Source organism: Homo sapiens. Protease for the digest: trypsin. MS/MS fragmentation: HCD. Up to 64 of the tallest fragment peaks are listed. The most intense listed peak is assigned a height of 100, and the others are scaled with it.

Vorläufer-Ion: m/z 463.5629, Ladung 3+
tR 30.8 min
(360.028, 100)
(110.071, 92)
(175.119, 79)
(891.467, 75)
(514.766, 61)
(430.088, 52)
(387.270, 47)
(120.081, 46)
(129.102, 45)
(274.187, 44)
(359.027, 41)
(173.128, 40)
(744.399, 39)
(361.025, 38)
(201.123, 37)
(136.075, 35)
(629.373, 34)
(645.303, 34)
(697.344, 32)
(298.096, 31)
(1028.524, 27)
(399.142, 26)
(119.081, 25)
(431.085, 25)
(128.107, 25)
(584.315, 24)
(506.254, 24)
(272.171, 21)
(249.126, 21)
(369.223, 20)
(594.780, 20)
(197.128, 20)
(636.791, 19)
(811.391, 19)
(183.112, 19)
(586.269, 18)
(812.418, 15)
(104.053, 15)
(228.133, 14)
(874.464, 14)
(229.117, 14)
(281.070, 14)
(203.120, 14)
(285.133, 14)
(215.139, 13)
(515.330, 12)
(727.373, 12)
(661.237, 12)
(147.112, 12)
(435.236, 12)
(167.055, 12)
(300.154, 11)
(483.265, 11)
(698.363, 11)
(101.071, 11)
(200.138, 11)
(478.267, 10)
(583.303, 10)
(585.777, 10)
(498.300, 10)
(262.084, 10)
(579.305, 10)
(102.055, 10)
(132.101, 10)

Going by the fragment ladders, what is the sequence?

Charge 3+ and m/z 463.5629 put the neutral mass of the precursor at 1387.667 Da.

Stepping through the y ions from the C-terminus, beginning from water plus a proton (19.018):
y1 175.119: +156.101 = R
y2 274.187: +99.068 = V
y3 387.270: +113.083 = L/I
y4 515.330: +128.060 = Q
y5 629.373: +114.043 = N
y6 744.399: +115.026 = D
y7 891.467: +147.068 = F
y8 1028.524: +137.057 = H
Step from the final y ion to the whole peptide (MH+): 360.15 = residues not identified by this step

Combined: {360.15}HFDNQLVR. These steps give only the mass of each gap. L = Leu or Ile.

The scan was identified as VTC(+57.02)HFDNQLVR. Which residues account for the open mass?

360.15 Da is VTC(+57.02), whose residues add up to 360.147.
Peptide mass: 1387.667 Da (calculated).

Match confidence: very strong, 99%
Peak assignments: 101.071 immonium Q, 110.071 immonium H, 120.081 immonium F, 173.128 a(2), 175.119 y(1), 183.112 b(2)-H2O, 201.123 b(2), 262.084 internal TC(+57.02), 274.187 y(2), 285.133 internal HF, 298.096 internal C(+57.02)H, 387.270 y(3), 399.142 internal TC(+57.02)H, 498.300 y(4)-NH3, 506.254 y(8)-NH3++, 514.766 y(8)++, 515.330 y(4), 585.777 y(9)-H2O++, 586.269 y(9)-NH3++, 594.780 y(9)++, 629.373 y(5), 636.791 y(10)-NH3++, 645.303 y(10)++, 727.373 y(6)-NH3, 744.399 y(6), 891.467 y(7), 1028.524 y(8)